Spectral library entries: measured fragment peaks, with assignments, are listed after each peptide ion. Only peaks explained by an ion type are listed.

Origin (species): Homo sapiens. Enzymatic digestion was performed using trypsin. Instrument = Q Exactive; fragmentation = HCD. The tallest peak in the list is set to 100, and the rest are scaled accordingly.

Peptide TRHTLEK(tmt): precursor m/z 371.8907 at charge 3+
198.112;25 "b3++",
230.160;6 "a2",
230.170;63 "cleaved tag",
239.630;8 "b4-H2O++",
241.130;32 "b2-NH3",
248.635;14 "b4++",
258.157;36 "b2",
376.276;100 "y1",
395.215;37 "b3",
478.252;7 "b4-H2O",
487.308;22 "y2-H2O",
496.264;18 "b4",
505.319;87 "y2",
618.404;17 "y3"
Match confidence: 0.95

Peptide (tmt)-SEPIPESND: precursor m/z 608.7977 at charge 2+
174.087;2 "SN-CO internal",
199.108;36 "EP-CO internal",
202.082;14 "SN internal",
227.103;43 "EP internal",
230.170;47 "cleaved tag",
231.061;9 "y2-NH3",
248.087;8 "y2",
289.207;7 "a1",
296.124;9 "PES-H2O internal",
314.134;13 "PES internal",
317.202;22 "b1",
318.093;10 "y3-NH3",
335.119;3 "y3",
418.249;22 "a2",
428.178;3 "PESN internal",
428.234;4 "b2-H2O",
446.245;83 "b2",
525.287;11 "b3-H2O",
543.207;3 "y5-H2O",
543.298;100 "b3",
544.188;11 "y5-NH3",
561.215;11 "y5",
628.386;84 "a4",
656.382;92 "b4",
854.484;7 "a6",
882.480;8 "b6"
Match confidence: 0.99

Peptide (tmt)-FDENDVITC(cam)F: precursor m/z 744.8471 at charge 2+
120.081;4 "imm. F",
133.043;7 "imm. C(cam)",
166.086;3 "y1",
230.170;10 "cleaved tag",
234.091;4 "TC(cam)-CO internal",
262.085;11 "TC(cam) internal",
308.106;8 "y2-H2O",
326.117;10 "y2",
349.243;2 "a1",
377.239;7 "b1",
492.265;15 "b2",
593.313;2 "a3",
621.307;8 "b3",
735.351;7 "b4",
833.350;3 "b5-NH3",
850.378;100 "b5",
921.452;4 "a6",
949.446;20 "b6",
1034.533;1 "a7",
1062.530;6 "b7",
1145.570;2 "b8-H2O"
Match confidence: 0.99

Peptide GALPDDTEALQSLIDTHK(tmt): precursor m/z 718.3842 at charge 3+
185.092;21 "PD-CO internal",
198.087;8 "QS-H2O internal",
201.087;6 "EA internal",
213.087;31 "PD internal",
216.098;6 "QS internal",
217.082;7 "DT internal",
230.170;83 "cleaved tag",
231.097;11 "TE internal",
242.150;13 "b3",
257.171;19 "y2++",
302.135;15 "TEA internal",
307.695;16 "y3++",
311.172;9 "LQS-H2O internal",
328.114;67 "PDD internal",
329.182;9 "LQS internal",
346.124;9 "DTE internal",
365.209;10 "y4++",
376.276;100 "y1",
417.162;11 "DTEA internal",
421.751;8 "y5++",
429.162;18 "PDDT internal",
478.293;6 "y6++",
513.335;65 "y2",
521.809;8 "y7++",
558.205;20 "PDDTE internal",
576.830;6 "y8-H2O++",
577.326;14 "y8-NH3++",
614.383;72 "y3",
629.242;26 "PDDTEA internal",
642.381;9 "y9++",
677.898;9 "y10++",
711.398;6 "y4-H2O",
729.409;78 "y4",
842.494;52 "y5",
955.578;25 "y6",
1042.611;46 "y7",
1152.652;7 "y8-H2O",
1153.643;18 "y8-NH3",
1170.668;18 "y8",
1283.754;10 "y9"
Match confidence: 0.99

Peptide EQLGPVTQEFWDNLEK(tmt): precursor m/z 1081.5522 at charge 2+
155.082;29 "GP internal",
159.092;10 "imm. W",
169.134;82 "PV-CO internal",
197.129;21 "PV internal",
201.123;7 "VT internal",
230.114;26 "a2",
230.170;64 "cleaved tag",
240.098;54 "b2-H2O",
241.082;13 "b2-NH3",
254.150;22 "GPV internal",
258.108;51 "b2",
268.166;12 "LGP internal",
280.166;25 "PVT-H2O internal",
298.176;20 "PVT internal",
353.182;31 "b3-H2O",
355.198;12 "GPVT internal",
359.156;23 "TQE internal",
371.192;6 "b3",
376.276;100 "y1",
410.203;29 "b4-H2O",
426.235;10 "PVTQ internal",
487.308;10 "y2-H2O",
505.319;63 "y2",
506.225;7 "TQEF internal",
555.278;12 "PVTQE internal",
618.403;41 "y3",
715.418;12 "y4-NH3",
732.446;93 "y4",
830.449;7 "y5-NH3",
847.473;68 "y5",
1016.535;7 "y6-NH3",
1033.552;63 "y6",
1180.620;51 "y7",
1291.653;11 "y8-H2O",
1309.662;30 "y8",
1419.714;6 "y9-H2O",
1420.699;14 "y9-NH3",
1437.718;12 "y9",
1538.769;26 "y10"
Match confidence: 0.99